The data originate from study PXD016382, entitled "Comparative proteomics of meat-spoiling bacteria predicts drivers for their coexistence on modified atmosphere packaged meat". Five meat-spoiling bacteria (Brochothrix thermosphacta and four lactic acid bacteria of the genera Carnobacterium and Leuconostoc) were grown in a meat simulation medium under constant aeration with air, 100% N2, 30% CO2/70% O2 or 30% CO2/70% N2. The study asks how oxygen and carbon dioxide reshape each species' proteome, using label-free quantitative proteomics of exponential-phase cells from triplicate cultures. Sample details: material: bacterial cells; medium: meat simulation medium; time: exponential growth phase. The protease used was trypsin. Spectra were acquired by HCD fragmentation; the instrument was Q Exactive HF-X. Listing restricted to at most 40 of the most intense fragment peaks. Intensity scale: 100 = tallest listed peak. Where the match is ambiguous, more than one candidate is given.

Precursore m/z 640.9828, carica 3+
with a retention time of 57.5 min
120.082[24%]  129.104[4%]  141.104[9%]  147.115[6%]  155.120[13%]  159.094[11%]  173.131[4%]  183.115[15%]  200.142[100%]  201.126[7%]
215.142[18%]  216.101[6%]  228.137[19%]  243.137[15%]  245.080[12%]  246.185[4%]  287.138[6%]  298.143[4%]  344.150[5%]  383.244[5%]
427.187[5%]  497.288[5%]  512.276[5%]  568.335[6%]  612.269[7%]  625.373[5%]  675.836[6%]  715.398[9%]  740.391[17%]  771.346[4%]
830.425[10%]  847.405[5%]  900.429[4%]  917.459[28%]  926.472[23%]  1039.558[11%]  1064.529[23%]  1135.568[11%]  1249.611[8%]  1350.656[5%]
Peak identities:
mz,ion
147.115,y1 +K
246.185,y2 +V
383.244,y3 +H
497.288,y4 +N
715.398,y6 +FA
830.425,y7 +D
917.459,y8 +S
1064.529,y9 +F
1135.568,y10 +A
1249.611,y11 +N
1350.656,y12 +T
675.836,y12++
847.405,y15++ +EDV
228.137,b2 +NI
129.104,y1-H2O
900.429,y8-NH3
200.142,a2
173.131,int(VT-CO)
183.115,int(VT-H2O)
201.126,int(VT)
216.101,int(TN)
245.080,int(ED)
287.138,int(TNA)
344.150,int(EDV)
120.082,immonium F
Ranked matches:
1) NIEDVTNAFSDFANHVK	firm, 99%
Modified residues: none; Molecular formula: C84H125N23O29; Theoretical neutral mass: 1919.9014 Da; Explained intensity: 69%; Source protein: UDP-N-acetylmuramate--L-alanine ligase (murC, A0ABM9V1Q2); Species: Leuconostoc gasicomitatum; Stretches of unproven order: N1-I2, E3-V5, F12-A13
Further peaks fit a co-eluting peptide: ELLWDLTYTK (2+, m/z 641.35): b2 243.137, y4 512.276, y6 740.391, y7 926.472, y8 1039.558